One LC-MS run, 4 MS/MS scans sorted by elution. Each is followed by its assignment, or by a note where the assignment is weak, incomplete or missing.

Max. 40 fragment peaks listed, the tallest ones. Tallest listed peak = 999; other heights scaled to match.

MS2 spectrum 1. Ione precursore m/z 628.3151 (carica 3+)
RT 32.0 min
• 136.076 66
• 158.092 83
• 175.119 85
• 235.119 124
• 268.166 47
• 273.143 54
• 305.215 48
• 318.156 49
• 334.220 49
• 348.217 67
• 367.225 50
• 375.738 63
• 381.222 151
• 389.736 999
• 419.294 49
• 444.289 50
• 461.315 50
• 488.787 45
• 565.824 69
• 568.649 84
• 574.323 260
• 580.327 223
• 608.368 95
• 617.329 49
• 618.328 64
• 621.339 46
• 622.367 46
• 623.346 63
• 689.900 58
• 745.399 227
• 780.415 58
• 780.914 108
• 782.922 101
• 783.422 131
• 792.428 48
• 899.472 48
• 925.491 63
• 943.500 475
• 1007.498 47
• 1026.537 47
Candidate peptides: unassigned

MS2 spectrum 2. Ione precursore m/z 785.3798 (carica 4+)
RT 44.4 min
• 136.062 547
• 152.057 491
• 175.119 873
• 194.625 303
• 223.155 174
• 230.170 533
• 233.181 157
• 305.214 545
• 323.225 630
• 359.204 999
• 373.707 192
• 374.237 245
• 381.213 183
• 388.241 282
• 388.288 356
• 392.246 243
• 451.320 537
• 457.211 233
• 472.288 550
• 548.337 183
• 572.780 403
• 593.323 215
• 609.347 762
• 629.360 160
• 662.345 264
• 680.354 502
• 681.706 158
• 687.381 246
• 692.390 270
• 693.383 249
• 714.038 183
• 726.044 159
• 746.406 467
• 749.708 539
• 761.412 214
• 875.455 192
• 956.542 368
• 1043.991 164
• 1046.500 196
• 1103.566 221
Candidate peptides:
1. [+304.2071]-SGSGSVGNGSSRYSPSQNS[+79.9663]PIHHIPSR selected as M+2, 0.50
2. [+304.2071]-SGSGSVGNGSSRYS[+79.9663]PSQNSPIHHIPSR selected as M+2, 0.10
3. [+304.2071]-SGSGSVGNGSS[+79.9663]RYSPSQNSPIHHIPSR selected as M+2, 0.10
4. [+304.2071]-SGSGSVGNGS[+79.9663]SRYSPSQNSPIHHIPSR selected as M+2, 0.10
5. none of these, 0.20
Assigned peaks (first sequence): [(175.119, "y1 +R"), (359.204, "y3 +PS"), (472.288, "y4 +I"), (609.347, "y5 +H"), (746.406, "y6 +H"), (373.707, "y6^2+"), (956.542, "y8 +PI"), (392.246, "b1 +[+304.2071]-S"), (593.323, "b4 +GSG"), (680.354, "b5 +S"), (662.345, "b5-H2O"), (761.412, "b6-H2O"), (305.214, "tag ion")]

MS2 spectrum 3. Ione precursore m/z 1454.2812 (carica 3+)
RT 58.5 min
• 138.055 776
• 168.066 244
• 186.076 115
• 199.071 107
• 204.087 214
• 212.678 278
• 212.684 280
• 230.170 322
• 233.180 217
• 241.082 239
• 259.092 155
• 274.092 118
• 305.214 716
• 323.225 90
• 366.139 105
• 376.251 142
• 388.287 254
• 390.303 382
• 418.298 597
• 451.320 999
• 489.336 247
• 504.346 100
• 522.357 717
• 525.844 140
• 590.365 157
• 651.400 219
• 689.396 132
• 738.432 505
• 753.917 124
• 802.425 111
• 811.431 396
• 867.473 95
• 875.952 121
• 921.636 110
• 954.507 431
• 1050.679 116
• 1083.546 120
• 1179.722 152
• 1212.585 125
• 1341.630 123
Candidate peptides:
1. [+304.2071]-IAK[+304.2071]EEES[+79.9663]EEES[+79.9663]NEEEEEDDEEESESEAK[+304.2071] selected as M+1, 0.90
2. [+304.2071]-IAK[+304.2071]EEES[+79.9663]EEES[+79.9663]N[+0.9840]EEEEEDDEEESESEAK[+304.2071], 0.10
Assigned peaks (first sequence): [(451.320, "y1 +K[+304.2071]"), (522.357, "y2 +A"), (651.400, "y3 +E"), (738.432, "y4 +S"), (867.473, "y5 +E"), (954.507, "y6 +S"), (1083.546, "y7 +E"), (1212.585, "y8 +E"), (1341.630, "y9 +E"), (418.298, "b1 +[+304.2071]-I"), (489.336, "b2 +A"), (921.636, "b3 +K[+304.2071]"), (1050.679, "b4 +E"), (525.844, "b4^2+"), (1179.722, "b5 +E"), (590.365, "b5^2+"), (504.346, "y2-H2O"), (689.396, "b7-H3PO4^2+"), (753.917, "b8-H3PO4^2+"), (390.303, "a1"), (241.082, "int(EE-H2O)"), (259.092, "int(EE)"), (305.214, "tag ion")]

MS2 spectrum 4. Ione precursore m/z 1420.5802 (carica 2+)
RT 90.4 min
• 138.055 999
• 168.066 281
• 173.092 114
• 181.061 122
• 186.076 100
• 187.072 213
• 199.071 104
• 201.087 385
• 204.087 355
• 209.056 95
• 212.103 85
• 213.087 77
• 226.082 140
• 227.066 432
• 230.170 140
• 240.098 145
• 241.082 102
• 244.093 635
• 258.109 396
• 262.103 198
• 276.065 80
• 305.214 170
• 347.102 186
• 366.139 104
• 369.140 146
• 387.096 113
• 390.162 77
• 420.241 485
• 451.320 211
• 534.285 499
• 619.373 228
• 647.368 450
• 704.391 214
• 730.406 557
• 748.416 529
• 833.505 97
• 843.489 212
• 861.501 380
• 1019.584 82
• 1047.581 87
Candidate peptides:
1. [+304.2071]-DNLTLWT[+79.9663]SDSAGEEC[+57.0215]DAAEGAEN selected as M+1, 0.45
2. [+304.2071]-DNLTLWTSDS[+79.9663]AGEEC[+57.0215]DAAEGAEN selected as M+1, 0.20
3. [+304.2071]-DNLTLWTS[+79.9663]DSAGEEC[+57.0215]DAAEGAEN selected as M+1, 0.20
Assigned peaks (first sequence): [(262.103, "y2 +EN"), (390.162, "y4 +GA"), (420.241, "b1 +[+304.2071]-D"), (534.285, "b2 +N"), (647.368, "b3 +L"), (748.416, "b4 +T"), (861.501, "b5 +L"), (1047.581, "b6 +W"), (244.093, "y2-H2O"), (730.406, "b4-H2O"), (843.489, "b5-H2O"), (619.373, "a3"), (833.505, "a5"), (1019.584, "a6"), (173.092, "int(AE-CO)"), (187.072, "int(GE)"), (201.087, "int(AE)"), (240.098, "int(AGE-H2O)"), (258.109, "int(AGE)"), (276.065, "int(C[+57.0215]D)"), (347.102, "int(C[+57.0215]DA)"), (305.214, "tag ion")]

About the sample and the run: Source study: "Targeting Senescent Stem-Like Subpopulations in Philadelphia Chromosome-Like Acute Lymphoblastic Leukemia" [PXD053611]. Material from Mus musculus was analysed. Digestion was done with trypsin. Fragmentation by HCD; spectra measured on Q Exactive HF.